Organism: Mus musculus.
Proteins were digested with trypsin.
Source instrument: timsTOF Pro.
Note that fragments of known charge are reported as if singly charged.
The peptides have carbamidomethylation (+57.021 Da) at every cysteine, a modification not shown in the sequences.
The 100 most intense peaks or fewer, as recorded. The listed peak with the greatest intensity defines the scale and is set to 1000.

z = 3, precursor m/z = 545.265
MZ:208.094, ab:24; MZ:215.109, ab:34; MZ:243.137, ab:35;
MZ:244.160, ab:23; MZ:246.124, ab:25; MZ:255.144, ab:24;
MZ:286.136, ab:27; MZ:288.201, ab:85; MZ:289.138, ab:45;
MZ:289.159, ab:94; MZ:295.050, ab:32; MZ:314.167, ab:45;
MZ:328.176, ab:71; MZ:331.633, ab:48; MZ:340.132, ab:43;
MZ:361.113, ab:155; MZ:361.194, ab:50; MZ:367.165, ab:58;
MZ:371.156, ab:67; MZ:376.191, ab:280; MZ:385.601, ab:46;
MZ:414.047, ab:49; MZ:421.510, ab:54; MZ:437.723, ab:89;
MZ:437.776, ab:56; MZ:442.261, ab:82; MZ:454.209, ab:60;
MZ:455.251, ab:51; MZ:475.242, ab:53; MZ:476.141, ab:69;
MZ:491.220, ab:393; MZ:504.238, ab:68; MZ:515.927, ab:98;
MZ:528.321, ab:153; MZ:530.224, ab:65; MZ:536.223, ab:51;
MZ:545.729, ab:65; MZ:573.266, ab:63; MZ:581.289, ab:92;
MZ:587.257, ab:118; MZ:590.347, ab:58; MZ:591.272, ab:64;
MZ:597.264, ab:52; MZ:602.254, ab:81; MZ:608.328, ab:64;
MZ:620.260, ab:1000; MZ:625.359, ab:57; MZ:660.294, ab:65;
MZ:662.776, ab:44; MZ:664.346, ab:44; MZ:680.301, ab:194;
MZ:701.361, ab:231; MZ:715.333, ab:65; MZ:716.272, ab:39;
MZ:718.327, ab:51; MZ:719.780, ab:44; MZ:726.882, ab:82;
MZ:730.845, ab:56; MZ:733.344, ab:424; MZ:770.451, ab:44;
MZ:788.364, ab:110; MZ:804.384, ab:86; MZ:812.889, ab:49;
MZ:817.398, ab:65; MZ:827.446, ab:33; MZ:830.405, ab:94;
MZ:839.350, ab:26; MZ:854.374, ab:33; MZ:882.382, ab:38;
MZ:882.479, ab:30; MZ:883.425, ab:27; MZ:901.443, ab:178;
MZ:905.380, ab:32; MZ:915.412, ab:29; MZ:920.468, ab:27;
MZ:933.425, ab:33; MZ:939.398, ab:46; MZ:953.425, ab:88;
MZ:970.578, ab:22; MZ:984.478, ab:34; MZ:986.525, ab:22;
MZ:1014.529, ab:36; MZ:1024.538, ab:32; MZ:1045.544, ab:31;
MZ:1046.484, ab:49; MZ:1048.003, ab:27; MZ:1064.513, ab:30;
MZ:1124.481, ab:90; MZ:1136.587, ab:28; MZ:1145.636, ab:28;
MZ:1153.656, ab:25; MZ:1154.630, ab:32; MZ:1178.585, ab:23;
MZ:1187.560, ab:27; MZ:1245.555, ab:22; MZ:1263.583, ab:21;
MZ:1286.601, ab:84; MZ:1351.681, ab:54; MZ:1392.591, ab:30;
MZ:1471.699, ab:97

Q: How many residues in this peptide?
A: A total of 15 residues.

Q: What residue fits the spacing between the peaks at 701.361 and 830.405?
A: The residue mass of glutamate (E) is 129.043, which matches the gap of 129.044.

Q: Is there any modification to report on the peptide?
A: No modification to report.

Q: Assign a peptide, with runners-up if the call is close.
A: LKEGICEALEDSGGR
Probability correct: 0.99
Other possibilities: n/a

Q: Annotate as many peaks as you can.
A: y2-NH3+ = 215.109 | y3+ = 289.159 | y4+ = 376.191 | y5+ = 491.220 | y6-H2O+ = 602.254 | y6+ = 620.260 | b6+ = 701.361 | y7-H2O+ = 715.333 | y7+ = 733.344 | y8+ = 804.384 | precursor++ = 817.398 | b7+ = 830.405 | b8-H2O+ = 883.425 | b8+ = 901.443 | y9-H2O+ = 915.412 | y9+ = 933.425 | a9+ = 986.525 | b9+ = 1014.529 | y12-H2O+ = 1245.555 | y13+ = 1392.591

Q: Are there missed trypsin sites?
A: Cleavage did not occur after K2; the total is 1.

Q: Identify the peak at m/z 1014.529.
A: You are looking at b9+ at m/z 1014.529, which corresponds to the first 9 residues (LKEGICEAL), charge 1+.

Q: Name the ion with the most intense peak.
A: The ion y6+ accounts for m/z 620.260: the last 6 residues (EDSGGR), charge 1+.

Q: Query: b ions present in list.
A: b6, b7, b8 and b9.